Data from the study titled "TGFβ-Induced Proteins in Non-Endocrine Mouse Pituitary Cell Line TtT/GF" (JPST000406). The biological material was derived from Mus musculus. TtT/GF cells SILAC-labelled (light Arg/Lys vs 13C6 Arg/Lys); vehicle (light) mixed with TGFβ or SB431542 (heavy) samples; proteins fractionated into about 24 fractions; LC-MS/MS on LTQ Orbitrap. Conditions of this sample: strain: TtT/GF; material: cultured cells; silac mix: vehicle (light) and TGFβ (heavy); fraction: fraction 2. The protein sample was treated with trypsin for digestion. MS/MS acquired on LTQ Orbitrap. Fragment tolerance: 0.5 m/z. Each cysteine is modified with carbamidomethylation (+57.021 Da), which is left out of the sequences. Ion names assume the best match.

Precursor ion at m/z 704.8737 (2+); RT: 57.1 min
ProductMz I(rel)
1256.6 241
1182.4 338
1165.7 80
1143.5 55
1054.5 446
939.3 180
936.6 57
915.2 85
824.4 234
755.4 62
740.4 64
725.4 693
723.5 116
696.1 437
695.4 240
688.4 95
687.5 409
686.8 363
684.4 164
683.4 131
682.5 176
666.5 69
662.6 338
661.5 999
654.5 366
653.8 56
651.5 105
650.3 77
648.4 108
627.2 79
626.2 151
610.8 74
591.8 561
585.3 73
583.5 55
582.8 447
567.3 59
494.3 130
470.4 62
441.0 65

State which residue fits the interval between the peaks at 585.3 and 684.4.
Here the gap is 99.1, a match for valine (V) with its residue mass of 99.1.

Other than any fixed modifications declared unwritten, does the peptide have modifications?
Yes, the following: a heavy SILAC label on K12.

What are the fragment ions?
494.3 = y4 | 567.3 = b5-H2O | 585.3 = b5 | 591.8 = y10 2+ | 648.4 = y11 2+ | 654.5 = y5 | 684.4 = b6 | 696.1 = precursor-H2O 2+ | 725.4 = y6 | 755.4 = b7 | 824.4 = y7 | 939.3 = y8 | 1054.5 = y9 | 1143.5 = b10 | 1182.4 = y10 | 1256.6 = b11

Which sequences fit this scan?
ILQDDVACDIIK[Label:13C(6)]
Assignment confidence: confident, 99%